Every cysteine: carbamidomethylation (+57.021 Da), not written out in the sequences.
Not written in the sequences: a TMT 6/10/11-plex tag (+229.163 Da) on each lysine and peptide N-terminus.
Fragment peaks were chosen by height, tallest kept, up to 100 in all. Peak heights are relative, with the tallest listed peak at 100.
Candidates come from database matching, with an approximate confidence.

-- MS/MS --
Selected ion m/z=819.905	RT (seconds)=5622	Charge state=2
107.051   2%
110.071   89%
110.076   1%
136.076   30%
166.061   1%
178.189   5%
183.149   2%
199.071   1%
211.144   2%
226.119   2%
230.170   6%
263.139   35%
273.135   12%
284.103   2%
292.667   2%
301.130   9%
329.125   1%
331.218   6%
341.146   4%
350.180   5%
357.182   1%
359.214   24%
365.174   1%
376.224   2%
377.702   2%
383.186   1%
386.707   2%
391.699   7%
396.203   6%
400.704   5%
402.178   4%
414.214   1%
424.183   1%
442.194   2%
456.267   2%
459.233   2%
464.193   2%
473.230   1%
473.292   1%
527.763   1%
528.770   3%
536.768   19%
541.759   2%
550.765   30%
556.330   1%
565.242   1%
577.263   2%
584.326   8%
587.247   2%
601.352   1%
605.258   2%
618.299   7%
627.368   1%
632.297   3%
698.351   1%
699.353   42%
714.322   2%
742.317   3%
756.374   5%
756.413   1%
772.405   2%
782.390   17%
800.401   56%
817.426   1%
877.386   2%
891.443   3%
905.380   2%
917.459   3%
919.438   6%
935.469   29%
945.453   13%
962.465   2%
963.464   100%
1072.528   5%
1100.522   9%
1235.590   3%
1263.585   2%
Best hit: EPQDTYHYLPF [almost certain, 99%]
Formula: C75[13C]4H108N15[15N]O22
Matched intensity: 83%
Bonds covered: 9 of 10
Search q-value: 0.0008
Protein match: Clusterin (CLU, P10909)
Taxon: Homo sapiens
Order taken from the database: P10-F11
Peak annotations: Imm-H (110.071); Imm-Y (136.076); int LP-CO (183.149); int LP (211.144); int PQ (226.119); tag ion (230.170); y2 (263.139); int YH-CO (273.135); int YH (301.130); a1 (331.218); int PQD (341.146); b1 (359.214); y3 (376.224); int TYH (402.178); int HYL (414.214); int PQDT (442.194); b2 (456.267); int YHY (464.193); b7-H2O++ (541.759); b7++ (550.765); a3 (556.330); int TYHY (565.242); b3 (584.326); int PQDTY (605.258); b8++ (632.297); b4 (699.353); int PQDTYH (742.317); a5 (772.405); b5-H2O (782.390); b5 (800.401); a6 (935.469); b6-H2O (945.453); b6 (963.464); a7 (1072.528); b7 (1100.522); a8 (1235.590); b8 (1263.585)

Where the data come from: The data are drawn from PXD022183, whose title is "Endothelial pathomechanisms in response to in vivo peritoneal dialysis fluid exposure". Taxonomy: Homo sapiens. Digestion was done with trypsin. The instrument in this experiment was Q Exactive; ions were fragmented by HCD.